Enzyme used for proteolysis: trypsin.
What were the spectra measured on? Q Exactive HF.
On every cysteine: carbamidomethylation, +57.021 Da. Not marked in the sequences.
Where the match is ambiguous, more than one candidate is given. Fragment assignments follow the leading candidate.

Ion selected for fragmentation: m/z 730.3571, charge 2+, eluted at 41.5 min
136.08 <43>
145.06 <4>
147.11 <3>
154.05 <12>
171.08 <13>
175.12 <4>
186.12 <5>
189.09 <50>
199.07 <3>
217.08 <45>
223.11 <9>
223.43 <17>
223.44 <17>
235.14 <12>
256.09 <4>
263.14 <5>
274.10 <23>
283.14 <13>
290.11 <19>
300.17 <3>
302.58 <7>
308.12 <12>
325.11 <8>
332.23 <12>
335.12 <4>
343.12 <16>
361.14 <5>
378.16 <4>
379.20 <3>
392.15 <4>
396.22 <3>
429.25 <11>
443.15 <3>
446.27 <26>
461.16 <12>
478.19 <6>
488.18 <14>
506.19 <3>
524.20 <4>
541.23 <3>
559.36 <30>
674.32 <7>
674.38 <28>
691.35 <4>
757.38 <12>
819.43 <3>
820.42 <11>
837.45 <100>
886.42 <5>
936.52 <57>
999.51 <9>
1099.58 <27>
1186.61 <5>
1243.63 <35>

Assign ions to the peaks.
y1 +K 147.11
y3 +GK 332.23
y4 +N 446.27
y5 +I 559.36
y6 +D 674.38
y7 +Y 837.45
y8 +V 936.52
y9 +Y 1099.58
y10 +S 1186.61
y11 +G 1243.63
b2 +SE 217.08
b3 +G 274.10
b4 +S 361.14
b5 +Y 524.20
y4-NH3 429.25
y7-H2O 819.43
y7-NH3 820.42
b2-H2O 199.07
b3-H2O 256.09
b4-H2O 343.12
b5-H2O 506.19
a2 189.09
internal-GS 145.06
internal-GK 186.12
internal-YV-CO 235.14
internal-YV 263.14
internal-GSY-H2O 290.11
internal-NGK 300.17
internal-GSY 308.12
internal-VYD 378.16
internal-YVYD 541.23
immonium Y 136.08

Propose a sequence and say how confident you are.
SEGSYVYDINGKK, probability 0.99